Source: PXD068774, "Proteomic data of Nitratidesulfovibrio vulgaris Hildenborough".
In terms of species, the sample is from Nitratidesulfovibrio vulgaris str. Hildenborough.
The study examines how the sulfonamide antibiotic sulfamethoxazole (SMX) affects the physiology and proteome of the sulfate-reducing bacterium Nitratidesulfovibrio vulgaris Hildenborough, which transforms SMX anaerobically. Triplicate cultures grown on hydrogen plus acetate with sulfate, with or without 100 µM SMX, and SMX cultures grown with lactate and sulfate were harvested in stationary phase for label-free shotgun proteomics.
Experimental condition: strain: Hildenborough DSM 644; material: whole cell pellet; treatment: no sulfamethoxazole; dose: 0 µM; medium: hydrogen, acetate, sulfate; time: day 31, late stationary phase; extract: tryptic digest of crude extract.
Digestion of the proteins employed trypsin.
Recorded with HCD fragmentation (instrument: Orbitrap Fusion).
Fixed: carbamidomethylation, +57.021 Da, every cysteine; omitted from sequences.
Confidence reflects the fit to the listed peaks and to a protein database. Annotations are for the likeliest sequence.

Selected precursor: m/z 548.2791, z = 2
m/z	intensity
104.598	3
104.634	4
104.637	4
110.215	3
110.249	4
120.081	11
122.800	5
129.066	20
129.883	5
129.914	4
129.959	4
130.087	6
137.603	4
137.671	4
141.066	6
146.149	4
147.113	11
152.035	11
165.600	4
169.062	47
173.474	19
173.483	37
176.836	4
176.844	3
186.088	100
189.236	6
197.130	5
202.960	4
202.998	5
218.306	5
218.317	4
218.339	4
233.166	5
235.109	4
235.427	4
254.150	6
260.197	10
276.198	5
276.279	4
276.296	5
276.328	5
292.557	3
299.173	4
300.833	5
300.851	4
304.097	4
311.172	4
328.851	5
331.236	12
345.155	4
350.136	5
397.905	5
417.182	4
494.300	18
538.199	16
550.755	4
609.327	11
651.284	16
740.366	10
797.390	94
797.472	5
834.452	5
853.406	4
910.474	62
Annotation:
- 130.09: y1-NH3
- 147.11: y1
- 169.06: b2-NH3
- 186.09: b2
- 235.11: int. YA
- 260.20: y2
- 299.17: b3
- 304.10: int. GMD
- 331.24: y3
- 350.14: int. DYA
- 417.18: int. LGMD
- 494.30: y4
- 609.33: y5
- 740.37: y6
- 797.39: y7
- 910.47: y8
Top hit: GQLGMDYAIK, 99%
Chemical formula: C48H78N12O15S
Monoisotopic mass: 1094.5430 Da
Bonds covered: 8 of 9
From protein: Protein DVU_0532 (DVU_0532, P33392)
Location: 205-214
Taxon: Nitratidesulfovibrio vulgaris
Precursor neutral mass: 1094.544 Da
Order not fixed by the main ion series: G1-Q2